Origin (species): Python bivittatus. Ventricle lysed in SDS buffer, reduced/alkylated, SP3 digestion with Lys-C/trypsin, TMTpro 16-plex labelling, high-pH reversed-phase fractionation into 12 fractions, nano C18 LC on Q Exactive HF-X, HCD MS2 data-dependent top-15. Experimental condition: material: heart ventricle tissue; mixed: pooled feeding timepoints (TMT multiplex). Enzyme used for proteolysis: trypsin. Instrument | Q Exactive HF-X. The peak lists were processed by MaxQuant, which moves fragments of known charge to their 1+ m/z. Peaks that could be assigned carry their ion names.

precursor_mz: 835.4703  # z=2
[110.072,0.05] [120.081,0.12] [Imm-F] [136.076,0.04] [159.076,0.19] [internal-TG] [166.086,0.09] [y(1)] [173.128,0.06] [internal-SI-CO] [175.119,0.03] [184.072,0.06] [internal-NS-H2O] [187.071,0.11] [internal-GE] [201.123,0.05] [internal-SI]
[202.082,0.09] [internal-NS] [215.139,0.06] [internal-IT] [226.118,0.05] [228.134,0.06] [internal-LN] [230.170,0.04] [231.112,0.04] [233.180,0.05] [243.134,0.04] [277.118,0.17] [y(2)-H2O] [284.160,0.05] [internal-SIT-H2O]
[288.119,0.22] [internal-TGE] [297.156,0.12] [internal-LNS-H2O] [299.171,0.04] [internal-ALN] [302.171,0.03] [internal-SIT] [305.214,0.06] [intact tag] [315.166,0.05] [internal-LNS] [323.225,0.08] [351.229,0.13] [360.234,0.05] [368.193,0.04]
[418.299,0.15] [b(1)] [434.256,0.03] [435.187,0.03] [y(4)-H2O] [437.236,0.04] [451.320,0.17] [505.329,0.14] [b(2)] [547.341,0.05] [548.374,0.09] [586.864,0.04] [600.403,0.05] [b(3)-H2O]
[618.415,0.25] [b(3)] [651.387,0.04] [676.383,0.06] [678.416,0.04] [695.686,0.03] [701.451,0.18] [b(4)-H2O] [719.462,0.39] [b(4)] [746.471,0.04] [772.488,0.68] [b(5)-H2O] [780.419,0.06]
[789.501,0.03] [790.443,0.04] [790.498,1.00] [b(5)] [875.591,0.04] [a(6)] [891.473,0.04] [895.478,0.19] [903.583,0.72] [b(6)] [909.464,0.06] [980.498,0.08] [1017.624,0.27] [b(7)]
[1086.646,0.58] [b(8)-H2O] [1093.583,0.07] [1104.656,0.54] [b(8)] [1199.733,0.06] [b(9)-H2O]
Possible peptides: {"[TMTpro]-LSITALNSLTGEF": 0.99}
Backbone bonds with an ion: 9 of 12 | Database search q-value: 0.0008 | Source protein: Creatine kinase M-type (CKM, A0A9F2QYM1) | Precursor neutral mass: 1668.926 Da | Termini: one end was not made by the enzyme | Order not shown by the fragments: L9-E12